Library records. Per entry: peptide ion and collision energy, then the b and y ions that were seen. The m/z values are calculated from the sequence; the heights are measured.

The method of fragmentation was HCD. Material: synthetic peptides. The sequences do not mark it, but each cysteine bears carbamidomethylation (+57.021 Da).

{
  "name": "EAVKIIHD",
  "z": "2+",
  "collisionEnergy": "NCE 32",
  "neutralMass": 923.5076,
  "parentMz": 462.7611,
  "mass": [201.087, 271.104, 313.187, 362.721, 384.188, 396.242, 398.240, 497.272, 541.334, 625.367, 724.435],
  "abundance": [380, 1000, 140, 150, 380, 140, 160, 350, 70, 590, 170],
  "assignment": ["b2", "y2", "y5²⁺", "y6²⁺", "y3", "b7²⁺", "y7²⁺", "y4", "b5", "y5", "y6"]
}

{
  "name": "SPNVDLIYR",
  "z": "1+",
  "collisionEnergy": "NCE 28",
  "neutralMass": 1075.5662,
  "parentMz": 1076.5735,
  "mass": [175.119, 338.182, 398.203, 451.266, 513.230, 564.350, 626.314, 679.377, 739.398, 778.446, 892.489, 902.462],
  "abundance": [190, 50, 60, 40, 110, 1000, 210, 50, 180, 30, 100, 50],
  "assignment": ["y1", "y2", "b4", "y3", "b5", "y4", "b6", "y5", "b7", "y6", "y7", "b8"]
}

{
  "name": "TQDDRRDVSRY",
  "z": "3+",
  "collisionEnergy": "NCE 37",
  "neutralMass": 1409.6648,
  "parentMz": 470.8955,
  "mass": [182.081, 230.114, 338.182, 345.140, 398.209, 425.214, 444.202, 460.167, 476.260, 524.283, 537.252, 639.310],
  "abundance": [250, 550, 100, 100, 250, 700, 650, 250, 800, 1000, 100, 650],
  "assignment": ["y1", "b2", "y2", "b3", "y6²⁺", "y3", "b7²⁺", "b4", "y7²⁺", "y4", "b9²⁺", "y5"]
}

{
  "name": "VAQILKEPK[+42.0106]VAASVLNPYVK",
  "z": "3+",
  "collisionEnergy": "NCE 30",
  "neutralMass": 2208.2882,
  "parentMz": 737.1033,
  "mass": [147.113, 171.113, 246.181, 299.171, 412.255, 440.269, 460.266, 506.297, 525.321, 574.856, 610.374, 620.340, 645.893, 653.434, 689.409, 714.417, 733.424, 782.477, 832.493, 842.985, 879.530, 899.527, 919.525, 956.069, 990.562, 1049.635, 1061.599, 1148.704, 1160.667, 1219.741, 1427.826, 1556.868],
  "abundance": [150, 310, 70, 770, 330, 130, 30, 740, 790, 270, 260, 480, 100, 30, 30, 230, 930, 380, 340, 170, 120, 250, 1000, 150, 780, 430, 920, 170, 250, 30, 130, 30],
  "assignment": ["y1", "b2", "y2", "b3", "b4", "b8²⁺", "y8²⁺", "y4", "b9²⁺", "b10²⁺", "b11²⁺", "y5", "b12²⁺", "b6", "b13²⁺", "y13²⁺", "y6", "b7", "y7", "y15²⁺", "b8", "y16²⁺", "y8", "y17²⁺", "y9", "b9", "y10", "b10", "y11", "b11", "y13", "y14"]
}

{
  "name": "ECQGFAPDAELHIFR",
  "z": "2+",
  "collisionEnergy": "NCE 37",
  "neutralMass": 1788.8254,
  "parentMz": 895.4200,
  "mass": [175.119, 290.081, 322.187, 435.271, 475.161, 549.291, 572.330, 685.414, 814.457, 885.494, 1000.521, 1097.574, 1168.611, 1315.679, 1372.701, 1500.759],
  "abundance": [110, 130, 120, 100, 50, 70, 120, 220, 50, 520, 110, 1000, 420, 110, 200, 30],
  "assignment": ["y1", "b2", "y2", "y3", "b4", "y9²⁺", "y4", "y5", "y6", "y7", "y8", "y9", "y10", "y11", "y12", "y13"]
}